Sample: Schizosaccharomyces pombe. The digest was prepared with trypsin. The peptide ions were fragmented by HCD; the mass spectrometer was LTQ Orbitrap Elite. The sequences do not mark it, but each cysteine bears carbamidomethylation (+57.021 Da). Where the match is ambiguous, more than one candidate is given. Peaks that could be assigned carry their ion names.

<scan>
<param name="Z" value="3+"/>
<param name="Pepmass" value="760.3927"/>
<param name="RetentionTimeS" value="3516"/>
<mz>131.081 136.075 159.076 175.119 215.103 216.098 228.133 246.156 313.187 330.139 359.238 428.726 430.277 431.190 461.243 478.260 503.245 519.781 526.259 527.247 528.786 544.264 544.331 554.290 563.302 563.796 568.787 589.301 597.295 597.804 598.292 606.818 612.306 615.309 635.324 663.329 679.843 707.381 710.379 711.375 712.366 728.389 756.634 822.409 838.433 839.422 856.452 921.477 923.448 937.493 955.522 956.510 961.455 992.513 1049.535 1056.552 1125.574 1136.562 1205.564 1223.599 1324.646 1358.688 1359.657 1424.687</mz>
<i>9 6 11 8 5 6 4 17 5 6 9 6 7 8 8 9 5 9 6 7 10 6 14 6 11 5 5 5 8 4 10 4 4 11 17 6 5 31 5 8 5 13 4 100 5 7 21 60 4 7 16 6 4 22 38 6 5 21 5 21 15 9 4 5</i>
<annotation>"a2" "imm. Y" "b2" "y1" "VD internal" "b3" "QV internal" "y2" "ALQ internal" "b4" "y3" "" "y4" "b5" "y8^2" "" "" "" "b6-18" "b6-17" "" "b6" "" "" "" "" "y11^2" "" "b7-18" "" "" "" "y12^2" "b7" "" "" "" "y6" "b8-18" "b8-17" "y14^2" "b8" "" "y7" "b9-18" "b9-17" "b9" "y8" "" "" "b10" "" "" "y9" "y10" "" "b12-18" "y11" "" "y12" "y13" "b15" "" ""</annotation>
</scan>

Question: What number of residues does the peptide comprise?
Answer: 23 residues.

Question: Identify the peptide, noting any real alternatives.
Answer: SAGNTLALQVTSSGAVDYNAIAR (very strong, 99%)

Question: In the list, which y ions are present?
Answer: y1, y2, y3, y4, y6, y7, y8, y9, y10, y11, y12, y13 and y14.

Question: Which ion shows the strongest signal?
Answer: Peak at m/z 822.409, assigned y7: the last 7 residues (DYNAIAR), charge 1+.